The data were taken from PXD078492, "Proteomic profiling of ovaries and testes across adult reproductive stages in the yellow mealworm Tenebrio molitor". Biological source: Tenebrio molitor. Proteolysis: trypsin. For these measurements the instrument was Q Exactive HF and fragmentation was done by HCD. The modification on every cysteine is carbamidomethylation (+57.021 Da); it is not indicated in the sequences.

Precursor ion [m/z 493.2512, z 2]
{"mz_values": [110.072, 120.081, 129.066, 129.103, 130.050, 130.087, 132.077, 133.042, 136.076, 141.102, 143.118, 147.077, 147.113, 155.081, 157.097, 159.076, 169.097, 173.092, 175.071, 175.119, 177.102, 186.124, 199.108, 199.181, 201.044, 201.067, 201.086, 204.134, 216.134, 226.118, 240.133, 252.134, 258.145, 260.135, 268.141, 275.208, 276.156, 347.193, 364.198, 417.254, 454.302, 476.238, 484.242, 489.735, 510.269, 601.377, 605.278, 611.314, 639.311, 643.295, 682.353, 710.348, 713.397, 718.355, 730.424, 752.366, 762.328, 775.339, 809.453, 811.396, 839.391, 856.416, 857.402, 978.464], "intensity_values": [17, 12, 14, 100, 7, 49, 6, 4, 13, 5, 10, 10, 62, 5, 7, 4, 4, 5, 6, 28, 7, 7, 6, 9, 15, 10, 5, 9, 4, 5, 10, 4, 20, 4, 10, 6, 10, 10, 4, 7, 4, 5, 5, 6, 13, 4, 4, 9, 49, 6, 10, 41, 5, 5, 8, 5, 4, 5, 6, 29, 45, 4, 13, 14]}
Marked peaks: {"y1-H2O": 129.103, "y1-NH3": 130.087, "y1": 147.113, "y2-H2O": 258.145, "b2": 268.141, "y2": 276.156, "y3": 347.193, "b3-NH3": 364.198, "y4": 476.238, "parent-H2O++": 484.242, "b4": 510.269, "y5": 605.278, "a5": 611.314, "b5": 639.311, "a6": 682.353, "b6": 710.348, "a7": 811.396, "b7": 839.391}
Putative IDs:
- [-17.0265]-QRLEEAEK 99%
Modified residues: cyclisation to pyroglutamate on the N-terminus | Chemical formula: C41H68N12O16 | Calculated mass: 984.4876 Da | Intensity explained: 57% | Bonds covered: 6 of 7 | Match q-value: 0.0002 | From protein: Histone H2A.V (GEV33_007391, A0A8J6HIE2) | Residues: 1108-1115 | Measured neutral mass: 984.488 Da | Order not fixed by the main ion series: Q1-R2